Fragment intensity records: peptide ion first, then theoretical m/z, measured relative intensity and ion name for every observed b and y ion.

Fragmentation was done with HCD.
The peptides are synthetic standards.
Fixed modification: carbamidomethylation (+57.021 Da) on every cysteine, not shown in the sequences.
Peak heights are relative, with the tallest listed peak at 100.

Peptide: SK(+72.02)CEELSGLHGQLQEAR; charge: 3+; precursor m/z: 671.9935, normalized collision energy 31
1437.745 ... 3 y13
1308.702 ... 3 y12
1195.618 ... 19 y11
1108.586 ... 14 y10
1051.564 ... 7 y9
938.480 ... 38 y8
884.912 ... 4 b15++
820.391 ... 1 b14++
801.421 ... 60 y7
783.897 ... 37 y14++
744.400 ... 9 y6
719.376 ... 21 y13++
654.855 ... 26 y12++
616.341 ... 10 y5
598.313 ... 35 y11++
554.797 ... 12 y10++
526.286 ... 7 y9++
503.257 ... 14 y4
469.744 ... 23 y8++
375.199 ... 10 y3
288.155 ... 100 b2
252.132 ... 1 y4++
246.156 ... 30 y2
224.597 ... 1 b3++
175.119 ... 16 y1

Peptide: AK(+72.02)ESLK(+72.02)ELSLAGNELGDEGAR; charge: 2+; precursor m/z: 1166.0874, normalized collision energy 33
1930.972 ... 8 y18
1843.940 ... 7 y17
1730.856 ... 34 y16
1530.740 ... 60 y15
1401.697 ... 63 y14
1288.613 ... 91 y13
1201.581 ... 45 y12
1088.497 ... 100 y11
1043.562 ... 5 b8
1017.460 ... 82 y10
960.438 ... 14 y9
930.478 ... 12 b7
846.395 ... 13 y8
801.435 ... 12 b6
717.353 ... 18 y7
604.269 ... 25 y6
601.319 ... 12 b5
547.247 ... 17 y5
488.235 ... 9 b4
432.220 ... 47 y4
401.203 ... 27 b3
303.178 ... 19 y3
272.160 ... 41 b2
175.119 ... 18 y1

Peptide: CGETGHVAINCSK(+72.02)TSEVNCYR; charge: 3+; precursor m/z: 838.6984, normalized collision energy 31
1589.668 ... 21 y12
1286.525 ... 1 b12
1084.497 ... 2 y18++
927.399 ... 4 y7
887.398 ... 35 y14++
851.880 ... 26 y13++
711.324 ... 5 y5
643.766 ... 3 b12++
514.727 ... 1 y8++
505.171 ... 22 b5
498.213 ... 3 y3
347.102 ... 1 b3
338.182 ... 65 y2
306.632 ... 5 y4++
249.610 ... 1 y3++
175.119 ... 100 y1

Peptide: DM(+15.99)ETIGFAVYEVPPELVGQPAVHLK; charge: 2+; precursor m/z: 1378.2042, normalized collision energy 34
1775.969 ... 7 y16
1612.906 ... 7 y15
1384.795 ... 100 y13
1287.742 ... 10 y12
948.562 ... 11 y9
881.371 ... 10 b8
849.494 ... 21 y8
810.334 ... 7 b7
664.414 ... 40 y6
493.160 ... 10 b4
397.256 ... 12 y3
392.112 ... 7 b3
263.070 ... 17 b2
147.113 ... 6 y1

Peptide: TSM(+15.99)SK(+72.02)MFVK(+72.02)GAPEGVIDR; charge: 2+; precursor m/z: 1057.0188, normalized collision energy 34
1359.727 ... 12 y12
1212.658 ... 27 y11
1113.590 ... 60 y10
913.474 ... 100 y9
901.379 ... 17 b7
856.452 ... 21 y8
785.415 ... 92 y7
559.320 ... 38 y5
502.298 ... 12 y4
403.230 ... 18 y3
175.119 ... 92 y1

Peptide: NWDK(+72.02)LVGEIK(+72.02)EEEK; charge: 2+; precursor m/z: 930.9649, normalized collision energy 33
1560.800 ... 18 y12
1445.773 ... 15 y11
1245.657 ... 35 y10
1132.573 ... 60 y9
1033.505 ... 100 y8
976.483 ... 17 y7
847.441 ... 22 y6
828.425 ... 5 b6
734.357 ... 33 y5
729.357 ... 14 b5
616.273 ... 31 b4
534.241 ... 19 y4
416.156 ... 18 b3
405.198 ... 9 y3
301.130 ... 48 b2
276.155 ... 10 y2
147.113 ... 15 y1

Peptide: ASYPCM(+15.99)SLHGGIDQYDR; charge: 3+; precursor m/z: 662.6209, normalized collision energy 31
1260.597 ... 8 y11
1173.565 ... 6 y10
1060.481 ... 36 y9
923.422 ... 44 y8
866.400 ... 8 y7
832.861 ... 1 y14++
704.320 ... 14 y12++
696.295 ... 24 y5
587.286 ... 3 y10++
581.268 ... 23 y4
579.223 ... 1 b5
530.744 ... 10 y9++
462.215 ... 1 y8++
453.209 ... 3 y3
433.704 ... 2 y7++
405.193 ... 4 y6++
322.140 ... 1 b3
290.146 ... 1 y2
175.119 ... 100 y1
159.076 ... 37 b2

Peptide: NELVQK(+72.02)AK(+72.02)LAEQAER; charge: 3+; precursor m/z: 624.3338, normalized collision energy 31
1415.749 ... 1 y11
1287.690 ... 8 y10
1087.574 ... 13 y9
1055.573 ... 3 b8
1016.537 ... 25 y8
855.457 ... 20 b7
816.421 ... 57 y7
814.454 ... 1 y13++
784.420 ... 21 b6
748.901 ... 1 b12++
703.337 ... 100 y6
644.349 ... 1 y10++
632.300 ... 54 y5
584.832 ... 3 b9++
584.304 ... 12 b5
508.772 ... 2 y8++
503.257 ... 27 y4
456.245 ... 24 b4
408.714 ... 3 y7++
392.714 ... 4 b6++
375.199 ... 10 y3
357.177 ... 56 b3
352.172 ... 2 y6++
316.654 ... 2 y5++
304.162 ... 12 y2
252.132 ... 5 y4++
244.093 ... 53 b2
175.119 ... 59 y1

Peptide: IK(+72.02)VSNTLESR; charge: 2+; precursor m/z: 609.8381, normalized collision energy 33
1105.585 ... 15 y9
905.469 ... 100 y8
806.400 ... 61 y7
719.368 ... 8 y6
605.325 ... 6 y5
553.296 ... 3 y9++
504.278 ... 3 y4
413.276 ... 6 b3
391.194 ... 3 y3
314.207 ... 38 b2
262.151 ... 10 y2
175.119 ... 5 y1